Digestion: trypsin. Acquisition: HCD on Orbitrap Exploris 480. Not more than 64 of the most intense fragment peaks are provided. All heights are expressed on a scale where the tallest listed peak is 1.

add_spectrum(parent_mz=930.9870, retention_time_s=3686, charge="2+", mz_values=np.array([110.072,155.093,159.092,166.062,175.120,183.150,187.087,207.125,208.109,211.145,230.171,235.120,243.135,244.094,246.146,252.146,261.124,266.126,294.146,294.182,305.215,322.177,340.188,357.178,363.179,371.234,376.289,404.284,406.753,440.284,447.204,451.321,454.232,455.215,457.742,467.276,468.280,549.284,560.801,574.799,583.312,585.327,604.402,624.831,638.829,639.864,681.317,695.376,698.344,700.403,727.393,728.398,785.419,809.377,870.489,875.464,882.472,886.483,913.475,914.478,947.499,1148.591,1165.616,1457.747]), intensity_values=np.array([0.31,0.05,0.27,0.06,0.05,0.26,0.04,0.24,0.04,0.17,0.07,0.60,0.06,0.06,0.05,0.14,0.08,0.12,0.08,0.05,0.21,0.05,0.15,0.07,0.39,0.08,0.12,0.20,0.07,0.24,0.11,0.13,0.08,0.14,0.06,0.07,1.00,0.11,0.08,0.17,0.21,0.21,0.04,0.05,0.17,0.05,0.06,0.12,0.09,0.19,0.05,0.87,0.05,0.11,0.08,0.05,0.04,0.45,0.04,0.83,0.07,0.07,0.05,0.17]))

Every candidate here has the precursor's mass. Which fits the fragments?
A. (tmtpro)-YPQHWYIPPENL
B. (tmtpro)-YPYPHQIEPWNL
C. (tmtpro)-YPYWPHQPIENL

Result: C, (tmtpro)-YPYWPHQPIENL. Matching the b and y ions to the spectrum gives 3 for A, 3 for B and 9 for C.

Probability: 0.98
Peaks accounted for:
ion	m/z
y2	246.15
y5	585.33
y8	947.50
b1	468.28
b3	728.40
b4	914.48
b6	1148.59
b6++	574.80
b7++	638.83
y3-H2O	357.18
y6-H2O	695.38
a1	440.28
a3	700.40
a4	886.48
int(PI-CO)	183.15
int(PH-CO)	207.13
int(PI)	211.15
int(PH)	235.12
int(IE)	243.14
int(EN)	244.09
int(PY)	261.12
int(HQ)	266.13
int(PIE-H2O)	322.18
int(PIE)	340.19
int(PHQ)	363.18
int(PYW)	447.20
int(PIEN)	454.23
int(PYWPH)	681.32
int(PYWPHQ)	809.38
H immonium	110.07
W immonium	159.09
whole tag	305.22